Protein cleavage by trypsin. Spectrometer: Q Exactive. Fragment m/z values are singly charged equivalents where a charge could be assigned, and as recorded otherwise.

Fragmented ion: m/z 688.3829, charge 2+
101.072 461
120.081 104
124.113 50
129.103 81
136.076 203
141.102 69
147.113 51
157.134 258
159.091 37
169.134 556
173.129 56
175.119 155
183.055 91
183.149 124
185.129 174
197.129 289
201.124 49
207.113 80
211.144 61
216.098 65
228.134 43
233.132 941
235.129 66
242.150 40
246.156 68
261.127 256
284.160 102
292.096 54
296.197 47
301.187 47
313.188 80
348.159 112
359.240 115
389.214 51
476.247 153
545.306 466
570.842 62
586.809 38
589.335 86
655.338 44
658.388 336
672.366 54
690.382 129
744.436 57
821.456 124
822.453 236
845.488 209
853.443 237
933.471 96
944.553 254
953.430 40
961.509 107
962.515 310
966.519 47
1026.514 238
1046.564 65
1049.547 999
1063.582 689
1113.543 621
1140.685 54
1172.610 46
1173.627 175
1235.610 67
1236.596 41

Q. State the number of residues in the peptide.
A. Number of residues: 13.

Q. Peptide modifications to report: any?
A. No.

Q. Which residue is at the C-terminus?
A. K, lysine.

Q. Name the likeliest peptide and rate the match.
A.
  ALQPIYTLSGGQK (secure)

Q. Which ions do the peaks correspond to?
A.
147.113 y1
389.214 y4
476.247 y5
589.335 y6
690.382 y7
853.443 y8
966.519 y9
1063.582 y10
185.129 b2
313.188 b3
129.103 y1-H2O
672.366 y7-H2O
1046.564 y10-NH3
1173.627 y11-H2O
157.134 a2
101.072 imm Q
136.076 imm Y